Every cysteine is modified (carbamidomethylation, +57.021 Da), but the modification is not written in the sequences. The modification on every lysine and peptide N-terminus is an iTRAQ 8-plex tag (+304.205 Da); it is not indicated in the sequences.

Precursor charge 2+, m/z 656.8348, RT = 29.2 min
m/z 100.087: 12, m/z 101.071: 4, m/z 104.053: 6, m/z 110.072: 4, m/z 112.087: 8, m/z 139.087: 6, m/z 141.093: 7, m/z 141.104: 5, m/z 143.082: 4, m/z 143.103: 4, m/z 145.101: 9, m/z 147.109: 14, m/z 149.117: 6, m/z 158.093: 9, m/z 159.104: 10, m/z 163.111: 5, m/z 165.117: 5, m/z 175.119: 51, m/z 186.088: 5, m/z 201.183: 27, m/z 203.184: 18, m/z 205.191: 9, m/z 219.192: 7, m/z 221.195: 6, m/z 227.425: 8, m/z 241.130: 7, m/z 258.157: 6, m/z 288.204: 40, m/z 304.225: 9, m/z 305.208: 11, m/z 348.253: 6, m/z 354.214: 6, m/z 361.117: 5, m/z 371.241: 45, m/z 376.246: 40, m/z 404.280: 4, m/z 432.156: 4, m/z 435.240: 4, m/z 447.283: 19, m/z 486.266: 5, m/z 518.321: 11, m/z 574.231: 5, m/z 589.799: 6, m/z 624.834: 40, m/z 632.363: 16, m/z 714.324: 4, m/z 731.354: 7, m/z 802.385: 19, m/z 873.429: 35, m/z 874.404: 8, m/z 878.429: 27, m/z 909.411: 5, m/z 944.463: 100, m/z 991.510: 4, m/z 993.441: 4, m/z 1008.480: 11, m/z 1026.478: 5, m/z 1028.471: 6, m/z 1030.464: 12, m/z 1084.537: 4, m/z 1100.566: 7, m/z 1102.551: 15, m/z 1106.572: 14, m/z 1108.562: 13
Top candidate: AAANMDLM[Oxidation]R 99%
Molecular formula: C46[13C]7H93N16[15N]O17S2
Calculated mass: 1311.6582 Da
Precursor mass error: -2.4 ppm
Matched intensity: 39%
Precursor neutral mass: 1311.655 Da
Order not shown by the fragments: M5-D6
Peak assignments: 104.05 -> imm. M, 112.09 -> imm. R-NH3, 158.09 -> y1-NH3, 175.12 -> y1, 258.16 -> y2-CH4SO, 348.25 -> a1, 361.12 -> internal-NMD, 371.24 -> y3-CH4SO, 376.25 -> b1, 432.16 -> internal-ANMD, 435.24 -> y3, 447.28 -> b2, 486.27 -> y4-CH4SO, 518.32 -> b3, 624.83 -> parent-CH4SO++, 632.36 -> b4, 802.39 -> y7-CH4SO, 878.43 -> b6, 991.51 -> b7

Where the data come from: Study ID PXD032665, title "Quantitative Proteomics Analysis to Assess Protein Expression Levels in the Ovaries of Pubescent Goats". The biological source of the sample is Capra hircus. Conditions of this sample: strain: Anhui white goat; material: ovary; itraq mix: prepubertal and pubertal ovaries. Enzyme: trypsin. Spectrometer: Q Exactive HF.